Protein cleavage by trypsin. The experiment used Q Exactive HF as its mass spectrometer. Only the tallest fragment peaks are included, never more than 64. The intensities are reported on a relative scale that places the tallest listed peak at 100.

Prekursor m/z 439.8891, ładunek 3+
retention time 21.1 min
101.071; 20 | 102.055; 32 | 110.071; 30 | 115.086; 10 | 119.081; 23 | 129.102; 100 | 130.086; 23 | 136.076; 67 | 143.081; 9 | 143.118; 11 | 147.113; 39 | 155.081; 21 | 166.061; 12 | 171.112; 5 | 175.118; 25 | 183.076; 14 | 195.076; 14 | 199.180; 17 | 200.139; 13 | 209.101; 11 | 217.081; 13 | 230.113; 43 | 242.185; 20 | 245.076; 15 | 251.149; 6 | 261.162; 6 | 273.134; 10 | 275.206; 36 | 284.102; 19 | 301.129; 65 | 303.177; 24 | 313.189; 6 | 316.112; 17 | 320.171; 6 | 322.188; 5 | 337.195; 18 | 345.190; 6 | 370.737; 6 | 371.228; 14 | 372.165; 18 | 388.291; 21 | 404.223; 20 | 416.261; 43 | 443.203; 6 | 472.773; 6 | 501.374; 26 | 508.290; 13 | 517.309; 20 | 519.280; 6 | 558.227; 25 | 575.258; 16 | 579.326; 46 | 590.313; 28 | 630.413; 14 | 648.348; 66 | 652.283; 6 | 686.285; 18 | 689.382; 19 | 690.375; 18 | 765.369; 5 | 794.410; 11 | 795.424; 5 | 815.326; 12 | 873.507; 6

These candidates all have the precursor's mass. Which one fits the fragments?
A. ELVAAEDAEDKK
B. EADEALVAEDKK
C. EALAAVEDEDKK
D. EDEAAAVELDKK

The answer is B.

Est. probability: 99%
Peaks accounted for: 102.055 = a1, 129.102 = y1-H2O, 130.086 = y1-NH3, 147.113 = y1, 183.076 = b2-H2O, 275.206 = y2, 316.112 = b3, 345.190 = y6 2+, 519.280 = y4, 590.313 = y5, 689.382 = y6, 873.507 = y8
Likely interfering peptide: KAHLASQYLQR [z=3] - 175.118 = y1, 200.139 = b2, 303.177 = y2, 337.195 = b3, 416.261 = y3, 579.326 = y4, 794.410 = y6